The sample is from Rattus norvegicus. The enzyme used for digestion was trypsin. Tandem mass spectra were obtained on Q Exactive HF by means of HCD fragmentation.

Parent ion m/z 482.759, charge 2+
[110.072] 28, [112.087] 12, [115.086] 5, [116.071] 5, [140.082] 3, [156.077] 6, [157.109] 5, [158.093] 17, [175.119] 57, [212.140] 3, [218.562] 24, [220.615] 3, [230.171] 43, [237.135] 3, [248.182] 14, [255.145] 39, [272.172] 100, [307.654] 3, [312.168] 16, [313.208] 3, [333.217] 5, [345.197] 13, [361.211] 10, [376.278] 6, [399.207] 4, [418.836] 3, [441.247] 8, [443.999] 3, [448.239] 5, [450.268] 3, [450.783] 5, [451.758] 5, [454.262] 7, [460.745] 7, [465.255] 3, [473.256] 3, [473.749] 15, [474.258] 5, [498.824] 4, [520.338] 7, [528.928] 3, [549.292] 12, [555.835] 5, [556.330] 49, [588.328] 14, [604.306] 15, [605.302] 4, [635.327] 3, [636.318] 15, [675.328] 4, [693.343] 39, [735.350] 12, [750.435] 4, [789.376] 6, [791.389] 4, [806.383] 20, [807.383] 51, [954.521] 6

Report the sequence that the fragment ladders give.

Precursor m/z = 482.759, charge = 2+, neutral mass = 963.503 Da.

The y-ion series, read from the C-terminus, with a start of 19.018 (water plus a proton):
y1 175.119: +156.101 = R
y2 272.172: +97.053 = P
y(n) 604.306: +332.134 = unidentified residues
Taking the last y ion from MH+ leaves 360.20 = M with the terminal +229.16

The b series goes from the N-terminus, and its starting value is a proton (1.007):
b1 361.211: +360.204 = M with the terminal +229.16
b2 448.239: +87.028 = S
b3 549.292: +101.053 = T
b4 636.318: +87.026 = S
b5 693.343: +57.025 = G
Last b ion to whole peptide (MH+, less water): 253.16 = a gap that could be P + R

(tmt)-MSTSGPR matches; calculated mass 963.501 Da.

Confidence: confident, 98%
Annotated peaks: 272.172 [y2], 175.119 [y1], 230.171 [tag ion], 255.145 [y2-NH3], 693.343 [b5], 158.093 [y1-NH3], 312.168 [y3-NH3], 636.318 [b4], 473.749 [precursor-H2O²⁺], 604.306 [y6], 112.087 [imm. R-NH3], 549.292 [b3], 361.211 [b1], 448.239 [b2], 333.217 [a1], 157.109 [y1-H2O], 675.328 [b5-H2O]